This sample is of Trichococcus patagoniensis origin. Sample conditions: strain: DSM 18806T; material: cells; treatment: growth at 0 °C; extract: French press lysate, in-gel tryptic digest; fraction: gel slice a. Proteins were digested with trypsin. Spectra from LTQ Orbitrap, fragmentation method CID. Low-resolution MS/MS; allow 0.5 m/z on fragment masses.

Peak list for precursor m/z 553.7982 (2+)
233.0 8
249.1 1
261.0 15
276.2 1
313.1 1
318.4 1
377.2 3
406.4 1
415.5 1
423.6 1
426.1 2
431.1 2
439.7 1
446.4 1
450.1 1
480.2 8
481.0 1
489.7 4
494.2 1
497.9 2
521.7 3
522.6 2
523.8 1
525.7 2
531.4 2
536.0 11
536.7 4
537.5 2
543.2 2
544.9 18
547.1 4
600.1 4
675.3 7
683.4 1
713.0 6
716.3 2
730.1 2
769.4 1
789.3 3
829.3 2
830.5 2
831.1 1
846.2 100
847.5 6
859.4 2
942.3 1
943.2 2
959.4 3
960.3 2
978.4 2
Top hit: FLGNQGLTEK (very high)
PTMs: none; Elemental formula: C49H79N13O16; Cleavages seen: 6 of 9; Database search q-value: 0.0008; Source protein: Chaperone protein ClpB (clpB, A0A2T5IAE4); Position in protein: 127-136; Observed mass: 1105.582 Da; Residues whose order the peaks leave open: G6-L7, T8-K10
Matched peaks:
233.0  a2
261.0  b2
377.2  y3
480.2  y9(2+)
544.9  precursor-H2O(2+)
547.1  y5
600.1  b6-NH3
675.3  y6
789.3  y7
829.3  y8-NH3
846.2  y8
959.4  y9